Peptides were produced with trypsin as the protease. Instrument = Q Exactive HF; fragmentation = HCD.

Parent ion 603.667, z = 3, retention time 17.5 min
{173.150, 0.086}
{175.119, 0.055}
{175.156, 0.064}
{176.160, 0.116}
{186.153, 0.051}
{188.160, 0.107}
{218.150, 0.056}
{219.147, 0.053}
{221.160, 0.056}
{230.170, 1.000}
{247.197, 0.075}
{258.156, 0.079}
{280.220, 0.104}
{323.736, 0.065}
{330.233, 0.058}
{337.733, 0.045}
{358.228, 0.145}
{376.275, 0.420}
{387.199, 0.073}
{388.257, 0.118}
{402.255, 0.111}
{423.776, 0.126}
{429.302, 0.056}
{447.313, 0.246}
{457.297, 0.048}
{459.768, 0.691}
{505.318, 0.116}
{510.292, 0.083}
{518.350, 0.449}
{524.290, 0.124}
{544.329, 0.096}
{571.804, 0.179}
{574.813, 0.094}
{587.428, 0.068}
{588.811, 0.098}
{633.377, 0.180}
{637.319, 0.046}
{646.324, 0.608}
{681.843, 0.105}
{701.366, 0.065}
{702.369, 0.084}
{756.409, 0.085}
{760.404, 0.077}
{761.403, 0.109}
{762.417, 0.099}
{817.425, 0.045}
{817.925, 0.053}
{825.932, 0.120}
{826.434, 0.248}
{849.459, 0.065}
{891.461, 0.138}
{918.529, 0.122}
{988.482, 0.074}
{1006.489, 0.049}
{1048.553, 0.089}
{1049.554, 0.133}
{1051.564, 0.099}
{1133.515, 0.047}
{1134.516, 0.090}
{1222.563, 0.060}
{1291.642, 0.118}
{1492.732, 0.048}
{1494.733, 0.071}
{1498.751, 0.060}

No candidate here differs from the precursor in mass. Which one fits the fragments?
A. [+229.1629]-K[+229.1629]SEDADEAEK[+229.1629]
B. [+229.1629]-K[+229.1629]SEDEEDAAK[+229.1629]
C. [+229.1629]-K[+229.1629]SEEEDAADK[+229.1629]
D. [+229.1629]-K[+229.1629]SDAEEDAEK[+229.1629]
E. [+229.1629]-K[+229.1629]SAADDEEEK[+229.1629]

[+229.1629]-K[+229.1629]SEDEEDAAK[+229.1629], candidate B. How many b and y ions match? 10 for A, 18 for B, 8 for C, 5 for D and 5 for E.

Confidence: high
Matched peaks: 230.170: whole tag | 337.733: b2++ | 376.275: y1+ | 402.255: b3++ | 429.302: y2-H2O+ | 447.313: y2+ | 459.768: b4++ | 518.350: y3+ | 524.290: b5++ | 587.428: b1+ | 588.811: b6++ | 633.377: y4+ | 637.319: b7-H2O++ | 646.324: b7++ | 681.843: b8++ | 762.417: y5+ | 891.461: y6+ | 918.529: b4+ | 988.482: y7-H2O+ | 1006.489: y7+ | 1222.563: y9+ | 1291.642: b7+